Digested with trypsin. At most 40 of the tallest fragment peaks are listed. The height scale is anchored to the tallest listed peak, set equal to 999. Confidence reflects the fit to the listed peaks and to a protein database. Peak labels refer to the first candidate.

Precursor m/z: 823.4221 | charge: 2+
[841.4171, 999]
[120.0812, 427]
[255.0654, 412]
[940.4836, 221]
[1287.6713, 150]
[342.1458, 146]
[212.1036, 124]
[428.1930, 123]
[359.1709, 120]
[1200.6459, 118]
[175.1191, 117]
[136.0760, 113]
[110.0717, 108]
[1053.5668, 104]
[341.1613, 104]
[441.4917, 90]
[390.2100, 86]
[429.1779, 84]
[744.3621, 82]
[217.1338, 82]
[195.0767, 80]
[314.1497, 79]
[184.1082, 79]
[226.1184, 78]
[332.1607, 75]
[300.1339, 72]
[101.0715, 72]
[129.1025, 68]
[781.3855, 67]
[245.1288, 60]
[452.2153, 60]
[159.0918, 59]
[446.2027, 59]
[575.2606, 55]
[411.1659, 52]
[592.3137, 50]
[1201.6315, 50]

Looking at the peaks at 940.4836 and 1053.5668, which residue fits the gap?
Gap of 113.0832 observed, consistent with residue mass 113.0841 for leucine or isoleucine (L/I).

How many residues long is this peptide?
Length: 14 residues.

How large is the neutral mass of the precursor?
It comes to 1644.830 Da, via (m/z − 1.00728) × 2.

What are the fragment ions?
101.07 → Imm-Q
120.08 → Imm-F
175.12 → y1+
184.11 → a2+
195.08 → b2-NH3+
212.10 → b2+
217.13 → internal-PF-CO
226.12 → internal-PQ
245.13 → internal-PF
314.15 → internal-PFS-H2O
332.16 → internal-PFS
341.16 → b3-H2O+
342.15 → b3-NH3+
359.17 → b3+
390.21 → y3+
428.19 → b4-H2O+
429.18 → b4-NH3+
446.20 → b4+
452.22 → internal-PPQE
575.26 → b5-H2O+
592.31 → y10-NH3++
744.36 → y6+
841.42 → y7+
940.48 → y8+
1053.57 → y9+
1200.65 → y10+
1287.67 → y11+

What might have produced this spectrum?
1) NPFSFLVPPQESQR, probability 99%

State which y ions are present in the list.
y1, y3, y6, y7, y8, y9, y10 and y11.

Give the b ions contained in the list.
b2, b3 and b4.